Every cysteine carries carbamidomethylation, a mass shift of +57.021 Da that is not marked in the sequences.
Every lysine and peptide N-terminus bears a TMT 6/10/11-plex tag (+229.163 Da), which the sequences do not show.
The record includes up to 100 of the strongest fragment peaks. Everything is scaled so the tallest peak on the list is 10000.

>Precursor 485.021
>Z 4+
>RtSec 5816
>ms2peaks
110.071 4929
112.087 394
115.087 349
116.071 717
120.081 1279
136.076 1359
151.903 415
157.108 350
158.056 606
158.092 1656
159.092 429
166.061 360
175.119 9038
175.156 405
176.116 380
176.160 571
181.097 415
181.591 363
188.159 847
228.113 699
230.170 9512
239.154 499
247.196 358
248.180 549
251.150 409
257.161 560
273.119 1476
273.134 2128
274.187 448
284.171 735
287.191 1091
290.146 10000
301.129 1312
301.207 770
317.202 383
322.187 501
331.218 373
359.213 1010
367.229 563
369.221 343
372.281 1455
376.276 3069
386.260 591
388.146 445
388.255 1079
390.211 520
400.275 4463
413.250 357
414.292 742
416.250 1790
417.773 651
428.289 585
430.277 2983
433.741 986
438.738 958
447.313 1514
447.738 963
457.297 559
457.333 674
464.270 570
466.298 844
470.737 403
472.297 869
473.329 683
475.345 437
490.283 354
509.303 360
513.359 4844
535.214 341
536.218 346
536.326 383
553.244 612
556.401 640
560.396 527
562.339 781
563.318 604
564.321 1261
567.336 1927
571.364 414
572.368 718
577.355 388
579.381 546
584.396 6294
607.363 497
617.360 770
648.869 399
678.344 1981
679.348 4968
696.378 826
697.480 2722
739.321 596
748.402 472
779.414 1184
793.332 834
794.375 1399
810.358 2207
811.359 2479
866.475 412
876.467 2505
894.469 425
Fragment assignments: y1 (175.119); y2 (274.187); y4 (430.277); y5 (567.336); y5^2 (284.171); y6 (696.378); y8^2 (470.737); b1 (287.191); b2 (400.275); b3 (513.359); b4 (584.396); b5 (697.480); b6^2 (417.773); y1-H2O (157.108); y1-NH3 (158.092); y2-NH3 (257.161); y4-NH3 (413.250); y6-NH3 (679.348); y7-CH4SO (779.414); y8-CH4SO (876.467); y8-CH4SO^2 (438.738); a2 (372.281); a4 (556.401); int AIH (322.187); Imm-H (110.071); Imm-R-NH3 (112.087); Imm-Y (136.076); cleaved tag (230.170)
Potential peptides:
- GLLAIHYPM[Oxidation]EHGVVR (prob. 99%)
Modifications: oxidation on M9; Chemical formula: C85[13C]4H142N23[15N]O22S; Theoretical neutral mass: 1936.0556 Da; Explained intensity: 51%; Cleavages seen: 12 of 14; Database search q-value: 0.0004; Precursor neutral mass: 1936.055 Da; Order taken from the database: P8-M9, G12-V13

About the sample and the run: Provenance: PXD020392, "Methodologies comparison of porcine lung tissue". organism=Sus scrofa domesticus. Recorded for this sample: material: lung tissue; tmt mix: control and hydrogen sulfide inhalation lung samples; fraction: fraction 4. The digesting enzyme was trypsin. The mass spectrometer used was Orbitrap Fusion Lumos, with HCD as the fragmentation method.